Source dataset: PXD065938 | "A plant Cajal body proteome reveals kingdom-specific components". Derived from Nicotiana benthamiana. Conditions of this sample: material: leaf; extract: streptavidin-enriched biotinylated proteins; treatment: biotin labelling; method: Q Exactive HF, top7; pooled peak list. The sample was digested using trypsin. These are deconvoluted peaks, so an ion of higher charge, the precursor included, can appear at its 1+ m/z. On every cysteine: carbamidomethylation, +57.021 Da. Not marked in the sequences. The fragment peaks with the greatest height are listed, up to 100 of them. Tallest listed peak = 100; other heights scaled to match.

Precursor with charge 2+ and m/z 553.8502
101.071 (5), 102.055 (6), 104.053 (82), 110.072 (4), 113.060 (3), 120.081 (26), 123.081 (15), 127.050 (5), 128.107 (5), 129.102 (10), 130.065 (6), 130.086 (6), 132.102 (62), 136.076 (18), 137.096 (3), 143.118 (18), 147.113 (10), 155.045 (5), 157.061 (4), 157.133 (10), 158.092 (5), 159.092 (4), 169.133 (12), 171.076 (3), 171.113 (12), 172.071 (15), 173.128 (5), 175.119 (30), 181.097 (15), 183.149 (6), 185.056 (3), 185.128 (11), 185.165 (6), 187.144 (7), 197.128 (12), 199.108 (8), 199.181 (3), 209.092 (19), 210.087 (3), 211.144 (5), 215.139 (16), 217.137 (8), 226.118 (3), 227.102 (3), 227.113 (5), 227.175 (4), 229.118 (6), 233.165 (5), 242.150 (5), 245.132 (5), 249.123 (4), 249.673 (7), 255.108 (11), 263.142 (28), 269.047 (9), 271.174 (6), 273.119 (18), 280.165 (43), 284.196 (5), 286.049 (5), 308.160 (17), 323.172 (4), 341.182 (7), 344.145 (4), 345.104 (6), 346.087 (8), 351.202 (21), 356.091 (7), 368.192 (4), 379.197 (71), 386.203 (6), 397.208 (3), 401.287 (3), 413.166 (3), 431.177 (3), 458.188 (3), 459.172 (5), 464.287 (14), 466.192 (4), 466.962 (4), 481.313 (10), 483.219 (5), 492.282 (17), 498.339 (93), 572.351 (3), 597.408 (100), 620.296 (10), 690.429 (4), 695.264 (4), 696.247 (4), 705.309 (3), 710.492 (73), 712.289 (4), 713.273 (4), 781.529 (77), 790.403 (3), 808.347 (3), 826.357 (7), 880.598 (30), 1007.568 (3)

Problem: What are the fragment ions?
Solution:
102.055 a1
143.118 internal VA-CO
157.133 internal AI-CO
158.092 y1-NH3
169.133 internal PV-CO
171.113 internal VA
175.119 y1
183.149 internal PI-CO
185.128 internal AI
197.128 internal PV
199.108 a2
199.181 internal IL-CO
209.092 b2-H2O
211.144 internal PI
227.102 b2
227.175 internal IL
271.174 y2-NH3
284.196 internal VAI
308.160 b3-H2O
379.197 b4-H2O
397.208 b4
401.287 y3
481.313 y4-NH3
492.282 b5-H2O
498.339 y4
597.408 y5
710.492 y6
781.529 y7
880.598 y8

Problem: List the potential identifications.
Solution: EPVAIVPILR
P(correct): 0.99

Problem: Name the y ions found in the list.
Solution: y1, y3, y4, y5, y6, y7 and y8.

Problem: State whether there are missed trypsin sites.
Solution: No.

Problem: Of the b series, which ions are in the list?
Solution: b2 and b4.

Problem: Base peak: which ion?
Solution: m/z 597.408 is due to y5, that is, the last 5 residues (VPILR), charge 1+.